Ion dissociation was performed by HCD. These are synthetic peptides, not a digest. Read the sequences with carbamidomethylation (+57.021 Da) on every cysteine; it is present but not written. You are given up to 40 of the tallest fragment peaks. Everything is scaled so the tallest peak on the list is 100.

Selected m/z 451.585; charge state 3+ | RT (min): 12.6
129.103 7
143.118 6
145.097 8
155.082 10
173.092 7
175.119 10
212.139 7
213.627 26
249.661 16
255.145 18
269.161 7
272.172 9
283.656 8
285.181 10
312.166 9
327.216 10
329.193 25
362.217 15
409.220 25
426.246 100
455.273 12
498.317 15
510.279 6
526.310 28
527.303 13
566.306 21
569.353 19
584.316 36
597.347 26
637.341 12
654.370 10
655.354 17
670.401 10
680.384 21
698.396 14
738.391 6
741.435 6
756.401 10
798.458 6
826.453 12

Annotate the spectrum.
175.119 → y1+
272.172 → y2+
329.193 → y3+
426.246 → y4+
213.627 → y4++
584.316 → y6+
655.354 → y7+
756.401 → y8+
327.216 → b3+
455.273 → b4+
526.310 → b5+
597.347 → b6+
698.396 → b7+
826.453 → b9+
255.145 → y2-NH3+
312.166 → y3-NH3+
409.220 → y4-NH3+
566.306 → y6-H2O+
283.656 → y6-H2O++
637.341 → y7-H2O+
738.391 → y8-H2O+
680.384 → b7-H2O+
143.118 → a2+
498.317 → a5+
569.353 → a6+
670.401 → a7+
798.458 → a9+
145.097 → int(AT-CO)
155.082 → int(PG)
173.092 → int(AT)

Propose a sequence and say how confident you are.
1) AVRQAATAGTPGPR, 99%

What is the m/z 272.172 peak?
Assignment for m/z 272.172: y2+, i.e. the last 2 residues (PR), charge 1+.

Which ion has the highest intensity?
For m/z 426.246, the assignment is y4+: the last 4 residues (PGPR), charge 1+.

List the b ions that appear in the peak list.
b3, b4, b5, b6, b7 and b9.